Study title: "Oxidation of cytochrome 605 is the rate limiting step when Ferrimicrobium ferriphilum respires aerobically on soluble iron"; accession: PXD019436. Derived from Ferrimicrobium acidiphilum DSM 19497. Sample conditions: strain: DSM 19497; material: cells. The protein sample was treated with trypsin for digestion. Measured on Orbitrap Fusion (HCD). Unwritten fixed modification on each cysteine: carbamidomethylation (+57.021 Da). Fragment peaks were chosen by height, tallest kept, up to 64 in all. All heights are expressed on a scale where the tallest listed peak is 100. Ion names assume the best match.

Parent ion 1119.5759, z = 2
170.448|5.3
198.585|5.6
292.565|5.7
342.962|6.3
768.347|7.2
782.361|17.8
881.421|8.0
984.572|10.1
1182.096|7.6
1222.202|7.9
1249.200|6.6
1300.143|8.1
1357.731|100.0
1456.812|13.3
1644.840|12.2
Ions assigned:
mz,ion
782.361,b7
881.421,b8
984.572,y9
1357.731,y12
1456.812,y13
1644.840,y15
Sequence: VAIYM[Oxidation]GMVPEFPIALLACAR
How sure: 0.55